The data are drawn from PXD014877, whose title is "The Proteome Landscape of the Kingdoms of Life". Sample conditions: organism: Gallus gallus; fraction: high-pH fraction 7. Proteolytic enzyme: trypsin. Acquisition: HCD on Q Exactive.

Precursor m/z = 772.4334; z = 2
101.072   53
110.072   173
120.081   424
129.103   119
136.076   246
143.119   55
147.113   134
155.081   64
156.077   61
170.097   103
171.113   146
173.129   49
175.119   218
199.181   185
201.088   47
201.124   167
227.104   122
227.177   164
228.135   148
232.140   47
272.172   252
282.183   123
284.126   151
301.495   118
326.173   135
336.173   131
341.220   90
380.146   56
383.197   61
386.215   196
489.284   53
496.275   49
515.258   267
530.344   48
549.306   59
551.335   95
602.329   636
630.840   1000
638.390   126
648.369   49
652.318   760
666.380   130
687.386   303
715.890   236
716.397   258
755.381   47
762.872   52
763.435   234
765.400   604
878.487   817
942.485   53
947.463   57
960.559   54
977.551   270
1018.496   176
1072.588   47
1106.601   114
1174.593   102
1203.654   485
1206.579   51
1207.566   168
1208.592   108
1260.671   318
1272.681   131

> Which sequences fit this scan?
LGLGPEVLLHENPR
ID confidence: confident, 99%

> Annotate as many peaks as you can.
y11++ 630.840 | y7+ 878.487 | y5+ 652.318 | y10++ 602.329 | y6+ 765.400 | y10+ 1203.654 | y11+ 1260.671 | y12++ 687.386 | y8+ 977.551 | y4+ 515.258 | y13++ 13C 716.397 | y2+ 272.172 | y13++ 715.890 | prec-H2O++ 763.435 | y1+ 175.119 | y3+ 386.215 | LL-CO internal 199.181 | imm. H 110.072 | LL internal 227.177 | GPE internal 284.126 | GLG internal 228.135 | b2+ 171.113 | PEV internal 326.173 | b12+ 1272.681 | b7+ 666.380 | a7+ 638.390 | PE internal 227.104 | y9+ 1106.601 | b4+ 341.220 | GP internal 155.081 | b6-H2O+ 549.306 | a2+ 143.119 | y8++ 489.284 | b7-H2O+ 648.369

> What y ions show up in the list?
y1, y2, y3, y4, y5, y6, y7, y8, y9, y10, y11, y12 and y13.

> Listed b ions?
b2, b4, b7 and b12.

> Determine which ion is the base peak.
Ion: y11++. m/z: 630.840. Corresponds to the last 11 residues (GPEVLLHENPR), charge 2+.

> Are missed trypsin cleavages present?
Count: 0.